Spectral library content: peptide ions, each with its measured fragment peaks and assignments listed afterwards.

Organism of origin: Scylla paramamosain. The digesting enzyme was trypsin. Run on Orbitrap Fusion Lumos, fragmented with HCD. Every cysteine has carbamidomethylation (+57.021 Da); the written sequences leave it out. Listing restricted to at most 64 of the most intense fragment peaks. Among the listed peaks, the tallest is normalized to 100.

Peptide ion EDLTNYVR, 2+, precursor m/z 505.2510
(102.055) 26 (a1)
(110.071) 37
(113.071) 6
(120.081) 15
(124.039) 30
(127.087) 7
(129.102) 11
(136.076) 22 (imm(Y))
(141.066) 67
(141.102) 6
(146.060) 6
(147.113) 7
(149.045) 8
(156.102) 6
(159.076) 70
(159.091) 19
(167.055) 18
(175.119) 27 (y1)
(181.061) 9
(183.113) 6
(187.071) 42
(188.037) 7
(188.070) 56
(199.071) 9
(201.123) 100
(205.097) 28
(209.139) 10
(217.082) 6 (a2)
(227.066) 12 (b2-H2O)
(229.118) 13
(237.134) 16
(245.077) 11 (b2)
(274.187) 8 (y2)
(275.125) 10
(286.140) 11
(299.061) 19
(301.058) 15
(302.098) 16
(306.145) 20
(346.972) 9
(376.173) 10
(400.984) 7
(417.033) 6
(418.995) 41
(437.250) 13 (y3)
(440.250) 13
(463.204) 6
(475.240) 8
(491.199) 13
(534.267) 7 (y4-NH3)
(542.271) 8
(551.293) 23 (y4)
(590.267) 11
(603.263) 7
(631.257) 10
(652.340) 35 (y5)
(667.260) 6
(673.305) 7
(695.255) 9
(730.325) 9
(765.424) 11 (y6)
(766.329) 6
(794.324) 6
(831.372) 7
Conf.: 99%